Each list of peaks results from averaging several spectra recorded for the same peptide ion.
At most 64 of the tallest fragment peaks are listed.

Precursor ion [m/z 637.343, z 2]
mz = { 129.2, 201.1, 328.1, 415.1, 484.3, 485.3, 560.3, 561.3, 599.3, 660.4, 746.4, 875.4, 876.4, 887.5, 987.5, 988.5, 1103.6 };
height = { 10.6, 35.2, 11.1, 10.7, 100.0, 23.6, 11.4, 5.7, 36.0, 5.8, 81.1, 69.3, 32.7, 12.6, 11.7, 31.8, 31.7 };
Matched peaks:
484.3: y4
599.3: y5
746.4: y6
875.4: y7
988.5: y8
1103.6: y9
485.3: y4 isotope
876.4: y7 isotope
Likeliest peptide: GLDLEFDVPLR
ID confidence: very strong
Share of listed intensity explained: 78% | Cleavages seen: 6 of 10 | Protein: FACT complex subunit SPT16 (SPT16, Q8H6B1) | Location: 805-815

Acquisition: The sample was taken from Zea mays. Fragmentation type: HCD. Fragment masses are of low resolution, good to about 0.5 m/z.